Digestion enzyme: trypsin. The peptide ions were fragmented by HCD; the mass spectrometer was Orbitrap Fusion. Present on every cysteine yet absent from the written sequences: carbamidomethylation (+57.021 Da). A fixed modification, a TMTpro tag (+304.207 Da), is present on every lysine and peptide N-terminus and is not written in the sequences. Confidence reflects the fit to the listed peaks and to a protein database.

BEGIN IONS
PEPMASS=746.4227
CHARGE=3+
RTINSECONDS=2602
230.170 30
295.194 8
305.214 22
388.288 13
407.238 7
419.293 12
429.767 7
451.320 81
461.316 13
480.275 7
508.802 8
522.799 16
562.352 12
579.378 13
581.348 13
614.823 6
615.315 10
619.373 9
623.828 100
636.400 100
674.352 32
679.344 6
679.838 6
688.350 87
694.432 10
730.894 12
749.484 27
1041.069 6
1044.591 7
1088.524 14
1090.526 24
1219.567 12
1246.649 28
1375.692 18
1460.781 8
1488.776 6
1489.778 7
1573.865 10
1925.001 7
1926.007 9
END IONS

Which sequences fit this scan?
RHIFGESDELIGQK [99%]

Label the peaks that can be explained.
| m/z | ion |
|---|---|
| 305.214 | intact tag |
| 429.767 | b4^2+ |
| 451.320 | y1 |
| 461.316 | b1 |
| 522.799 | b6^2+ |
| 562.352 | y2-NH3 |
| 579.378 | y2 |
| 581.348 | b2-NH3 |
| 614.823 | b8-H2O^2+ |
| 615.315 | b8-NH3^2+ |
| 619.373 | y3-NH3 |
| 623.828 | b8^2+ |
| 636.400 | y3 |
| 679.344 | b9-H2O^2+ |
| 679.838 | b9-NH3^2+ |
| 688.350 | b9^2+ |
| 694.432 | b3-NH3 |
| 749.484 | y4 |
| 1044.591 | b6 |
| 1246.649 | b8 |
| 1375.692 | b9 |
| 1460.781 | a10 |
| 1488.776 | b10 |
| 1489.778 | b10 13C |

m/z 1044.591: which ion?
Ion: b6. m/z: 1044.591. Corresponds to the first 6 residues (RHIFGE), charge 1+.

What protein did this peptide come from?
Triosephosphate isomerase (Tpi1, P48500), residues 100 to 113; it is shared, with other genes numbering 2.

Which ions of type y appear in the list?
y1, y2, y3 and y4.

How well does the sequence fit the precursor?
Using the theoretical m/z of 746.4226, one obtains an error of +0.1 ppm.